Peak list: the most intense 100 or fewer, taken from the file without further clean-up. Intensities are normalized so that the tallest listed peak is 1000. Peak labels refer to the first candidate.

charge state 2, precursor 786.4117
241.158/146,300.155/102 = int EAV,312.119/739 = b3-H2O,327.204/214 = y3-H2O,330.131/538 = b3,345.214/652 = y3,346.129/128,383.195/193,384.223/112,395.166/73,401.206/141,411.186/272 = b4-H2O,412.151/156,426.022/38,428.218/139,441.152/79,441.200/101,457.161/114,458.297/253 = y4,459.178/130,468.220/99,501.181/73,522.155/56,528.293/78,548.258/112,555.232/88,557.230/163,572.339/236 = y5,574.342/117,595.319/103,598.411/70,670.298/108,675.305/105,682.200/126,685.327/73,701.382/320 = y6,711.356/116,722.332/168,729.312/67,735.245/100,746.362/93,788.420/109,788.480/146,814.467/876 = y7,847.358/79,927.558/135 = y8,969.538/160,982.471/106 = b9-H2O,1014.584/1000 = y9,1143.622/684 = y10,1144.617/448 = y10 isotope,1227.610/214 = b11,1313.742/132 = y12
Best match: EEAVESILENLPTK
Est. probability: 0.99
Mods: none
Formula: C68H114N16O26
Precursor error: -0.1 ppm
Bond coverage: 10 of 13
Specificity: one end was not made by the enzyme

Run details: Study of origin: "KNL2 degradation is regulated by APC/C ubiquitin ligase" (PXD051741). Sample source (organism): Arabidopsis thaliana. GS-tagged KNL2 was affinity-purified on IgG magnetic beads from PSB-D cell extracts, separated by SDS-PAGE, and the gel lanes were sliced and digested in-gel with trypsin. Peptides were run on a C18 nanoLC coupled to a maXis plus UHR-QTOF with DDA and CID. Sample details: extract: IgG bead affinity purification, in-gel tryptic digest. The enzyme used for digestion was trypsin. MS instrument: maXis.